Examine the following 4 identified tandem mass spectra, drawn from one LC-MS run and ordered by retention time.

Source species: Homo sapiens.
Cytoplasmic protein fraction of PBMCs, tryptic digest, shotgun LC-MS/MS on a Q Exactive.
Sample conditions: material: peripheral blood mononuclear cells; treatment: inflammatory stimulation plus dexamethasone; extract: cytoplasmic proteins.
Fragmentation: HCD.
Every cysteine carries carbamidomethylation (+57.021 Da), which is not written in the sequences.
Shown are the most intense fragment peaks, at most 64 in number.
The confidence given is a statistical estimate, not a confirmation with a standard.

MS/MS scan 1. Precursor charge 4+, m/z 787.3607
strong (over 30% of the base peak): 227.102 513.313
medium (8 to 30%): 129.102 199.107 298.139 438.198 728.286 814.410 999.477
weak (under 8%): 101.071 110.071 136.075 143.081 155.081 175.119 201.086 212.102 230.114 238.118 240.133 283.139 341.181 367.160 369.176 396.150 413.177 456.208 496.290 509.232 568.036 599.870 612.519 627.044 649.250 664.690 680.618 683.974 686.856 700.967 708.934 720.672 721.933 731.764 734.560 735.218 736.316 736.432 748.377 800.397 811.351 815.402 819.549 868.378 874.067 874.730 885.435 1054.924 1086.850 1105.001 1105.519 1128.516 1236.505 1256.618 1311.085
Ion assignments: 175.12 (y_1), 513.31 (y_5), 814.41 (y_8), 885.44 (y_9), 999.48 (y_10), 1128.52 (y_11), 1256.62 (y_12), 874.07 (y_26³⁺), 227.10 (b_2), 298.14 (b_3), 369.18 (b_4), 456.21 (b_5), 496.29 (y_5-NH3), 438.20 (b_5-H2O), 509.23 (b_6-H2O), 199.11 (a_2), 341.18 (a_4), 143.08 (int AA), 155.08 (int PG), 201.09 (int EA), 212.10 (int NP), 230.11 (int AAS), 413.18 (int PGSGN), 101.07 (Imm-Q), 110.07 (Imm-H)
Putative peptide: PEAASAPGSGNPCHEASAAQKENAGEDPGLAR
Confidence: high
Chemical formula: C127H200N42O50S | Share of listed intensity explained: 66%

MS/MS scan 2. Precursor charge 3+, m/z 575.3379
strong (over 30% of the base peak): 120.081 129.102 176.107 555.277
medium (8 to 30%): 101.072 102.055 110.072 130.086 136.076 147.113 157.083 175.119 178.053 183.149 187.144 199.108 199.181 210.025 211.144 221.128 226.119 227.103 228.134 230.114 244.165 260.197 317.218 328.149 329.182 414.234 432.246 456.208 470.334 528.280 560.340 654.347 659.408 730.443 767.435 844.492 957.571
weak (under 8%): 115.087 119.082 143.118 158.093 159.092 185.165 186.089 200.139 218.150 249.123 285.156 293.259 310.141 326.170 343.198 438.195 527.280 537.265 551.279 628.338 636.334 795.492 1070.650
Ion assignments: 147.11 (y_1), 218.15 (y_2), 317.22 (y_3), 432.25 (y_4), 560.34 (y_5), 659.41 (y_6), 730.44 (y_7), 844.49 (y_8), 957.57 (y_9), 1070.65 (y_10), 227.10 (b_2), 328.15 (b_3), 456.21 (b_4), 555.28 (b_5), 654.35 (b_6), 767.44 (b_7), 129.10 (y_1-H2O), 130.09 (y_1-NH3), 200.14 (y_2-H2O), 414.23 (y_4-H2O), 310.14 (b_3-H2O), 438.20 (b_4-H2O), 537.27 (b_5-H2O), 636.33 (b_6-H2O), 199.11 (a_2), 527.28 (a_5), 285.16 (int NAV), 329.18 (int TQV), 343.20 (int VKD), 101.07 (Imm-Q), 102.06 (Imm-E)
Putative peptide: PETQVVLINAVKDVAK
Confidence: very high
Chemical formula: C77H134N20O24 | Share of listed intensity explained: 49%

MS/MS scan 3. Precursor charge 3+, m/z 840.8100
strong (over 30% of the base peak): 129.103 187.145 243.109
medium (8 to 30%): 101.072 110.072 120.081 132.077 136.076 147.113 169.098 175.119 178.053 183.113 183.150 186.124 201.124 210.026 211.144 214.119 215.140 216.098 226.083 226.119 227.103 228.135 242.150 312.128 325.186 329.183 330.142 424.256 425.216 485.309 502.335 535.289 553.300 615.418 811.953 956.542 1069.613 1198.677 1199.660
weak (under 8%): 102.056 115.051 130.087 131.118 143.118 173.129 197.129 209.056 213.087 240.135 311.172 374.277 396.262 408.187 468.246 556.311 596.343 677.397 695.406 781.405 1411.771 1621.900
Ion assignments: 147.11 (y_1), 374.28 (y_3), 502.34 (y_4), 615.42 (y_5), 956.54 (y_8), 1069.61 (y_9), 1198.68 (y_10), 1411.77 (y_12), 1621.90 (y_14), 215.14 (b_2), 329.18 (b_3), 129.10 (y_1-H2O), 130.09 (y_1-NH3), 485.31 (y_4-NH3), 197.13 (b_2-H2O), 311.17 (b_3-H2O), 187.15 (a_2), 312.13 (int NQS-H2O), 325.19 (int PLN), 330.14 (int NQS), 424.26 (int PLNV), 468.25 (int PEIQ), 553.30 (int PLNVE), 596.34 (int PEIQK), 695.41 (int PEIQKV), 101.07 (Imm-Q), 102.06 (Imm-E)
Putative peptide: TINQSLLQPLNVEIDPEIQKVK with an M+1 precursor
Confidence: high
Chemical formula: C112H191N29O36 | Share of listed intensity explained: 50%

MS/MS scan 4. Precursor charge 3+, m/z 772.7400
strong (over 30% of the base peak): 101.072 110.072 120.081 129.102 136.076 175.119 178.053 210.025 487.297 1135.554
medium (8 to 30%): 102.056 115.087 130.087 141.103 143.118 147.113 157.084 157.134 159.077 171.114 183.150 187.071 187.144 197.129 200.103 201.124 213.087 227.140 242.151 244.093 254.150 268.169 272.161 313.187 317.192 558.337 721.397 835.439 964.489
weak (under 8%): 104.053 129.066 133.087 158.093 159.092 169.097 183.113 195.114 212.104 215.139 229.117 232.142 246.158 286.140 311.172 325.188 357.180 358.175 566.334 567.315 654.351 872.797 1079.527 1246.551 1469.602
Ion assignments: 175.12 (y_1), 246.16 (y_2), 317.19 (y_3), 487.30 (y_5), 558.34 (y_6), 721.40 (y_7), 835.44 (y_8), 964.49 (y_9), 1135.55 (y_11), 159.08 (b_2), 272.16 (b_3), 158.09 (y_1-NH3), 254.15 (b_3-H2O), 325.19 (b_4-H2O), 566.33 (b_6-H2O), 567.32 (b_6-NH3), 242.15 (int AGI), 286.14 (int GEV), 313.19 (int IAQ), 357.18 (int GEVA), 101.07 (Imm-Q), 102.06 (Imm-E), 136.08 (Imm-Y)
Putative peptide: SAIAQLLGEVAQGNENYAGIAAR
Confidence: very high
Chemical formula: C99H162N30O34 | Share of listed intensity explained: 44%